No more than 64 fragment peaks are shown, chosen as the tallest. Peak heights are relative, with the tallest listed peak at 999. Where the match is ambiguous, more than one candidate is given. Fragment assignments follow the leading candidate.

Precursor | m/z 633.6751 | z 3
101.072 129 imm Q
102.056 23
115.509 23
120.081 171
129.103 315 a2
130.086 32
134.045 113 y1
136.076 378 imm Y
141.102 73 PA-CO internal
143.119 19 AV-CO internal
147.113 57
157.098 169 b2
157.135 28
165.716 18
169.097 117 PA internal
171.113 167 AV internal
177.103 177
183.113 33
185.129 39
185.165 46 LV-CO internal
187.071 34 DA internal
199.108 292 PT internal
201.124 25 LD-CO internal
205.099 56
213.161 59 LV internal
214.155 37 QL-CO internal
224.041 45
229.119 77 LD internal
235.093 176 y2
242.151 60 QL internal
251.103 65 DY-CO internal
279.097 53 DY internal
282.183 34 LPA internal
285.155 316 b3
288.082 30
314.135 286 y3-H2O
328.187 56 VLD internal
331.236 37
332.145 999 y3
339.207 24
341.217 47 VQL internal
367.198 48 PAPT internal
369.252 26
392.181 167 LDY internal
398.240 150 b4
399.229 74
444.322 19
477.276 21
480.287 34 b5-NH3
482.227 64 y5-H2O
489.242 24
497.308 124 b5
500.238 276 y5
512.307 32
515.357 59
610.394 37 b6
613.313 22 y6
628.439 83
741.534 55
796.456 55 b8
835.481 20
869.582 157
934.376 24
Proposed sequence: GVQLVLDAVLDYLPAPTD
Confidence: 99%
Precursor error: -0.1 ppm; Matched intensity: 79%; Bond coverage: 11 of 17; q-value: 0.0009; Protein match: Elongation factor G (fusA, P80868); Position in protein: 266-283; Species: Bacillus subtilis; Neutral mass: 1898.003 Da; Cleavage: one end was not made by the enzyme; Order not fixed by the main ion series: G1-V2, D7-A8, V9-Y12, P14-A15

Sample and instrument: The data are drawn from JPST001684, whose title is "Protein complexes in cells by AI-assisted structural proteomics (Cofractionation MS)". The origin of the sample is Bacillus subtilis subsp. subtilis str. 168. The sample: strain: 168. Digestion of the proteins employed trypsin. Acquisition was done on Q Exactive.